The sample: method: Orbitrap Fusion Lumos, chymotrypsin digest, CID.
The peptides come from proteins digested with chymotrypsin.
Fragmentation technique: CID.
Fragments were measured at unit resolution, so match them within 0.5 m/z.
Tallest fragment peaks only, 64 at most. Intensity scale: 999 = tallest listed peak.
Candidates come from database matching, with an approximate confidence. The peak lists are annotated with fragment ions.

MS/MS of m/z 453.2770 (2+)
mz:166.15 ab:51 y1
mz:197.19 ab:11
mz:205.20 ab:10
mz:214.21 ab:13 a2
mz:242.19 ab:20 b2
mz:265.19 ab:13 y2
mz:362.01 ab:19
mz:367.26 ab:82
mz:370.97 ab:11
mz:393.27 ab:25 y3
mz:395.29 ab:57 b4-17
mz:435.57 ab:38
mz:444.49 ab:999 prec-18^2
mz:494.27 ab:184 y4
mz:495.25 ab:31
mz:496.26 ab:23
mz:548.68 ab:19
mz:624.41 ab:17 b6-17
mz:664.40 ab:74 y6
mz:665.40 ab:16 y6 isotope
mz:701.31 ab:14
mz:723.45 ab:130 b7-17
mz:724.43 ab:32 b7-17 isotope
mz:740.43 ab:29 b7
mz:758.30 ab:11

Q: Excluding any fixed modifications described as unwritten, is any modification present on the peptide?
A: None to report.

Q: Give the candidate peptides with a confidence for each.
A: QLGITKVF
Estimated probability: 98%